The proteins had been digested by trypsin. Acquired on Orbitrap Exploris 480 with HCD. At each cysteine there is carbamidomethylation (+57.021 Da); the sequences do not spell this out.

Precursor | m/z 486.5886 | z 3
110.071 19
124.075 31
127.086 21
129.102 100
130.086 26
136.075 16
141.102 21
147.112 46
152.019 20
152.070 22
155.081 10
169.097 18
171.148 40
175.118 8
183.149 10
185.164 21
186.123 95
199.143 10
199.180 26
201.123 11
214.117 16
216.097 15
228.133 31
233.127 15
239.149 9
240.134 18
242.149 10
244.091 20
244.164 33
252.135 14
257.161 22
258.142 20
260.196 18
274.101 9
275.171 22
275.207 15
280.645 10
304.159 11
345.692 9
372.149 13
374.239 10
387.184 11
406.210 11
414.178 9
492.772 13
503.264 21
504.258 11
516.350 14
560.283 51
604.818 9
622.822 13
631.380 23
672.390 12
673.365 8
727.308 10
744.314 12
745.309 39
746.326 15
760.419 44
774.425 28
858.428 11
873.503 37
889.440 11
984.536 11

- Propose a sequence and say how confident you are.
  #1 NVNEQLEDLQKK [0.99]

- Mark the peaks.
  - 129.10: y1-H2O+
- 130.09: y1-NH3+
- 147.11: y1+
- 186.12: a2+
- 214.12: b2+
- 275.21: y2+
- 372.15: int NEQ
- 492.77: y8-NH3++
- 516.35: y4+
- 622.82: y10++
- 631.38: y5+
- 760.42: y6+
- 873.50: y7+
- 984.54: y8-NH3+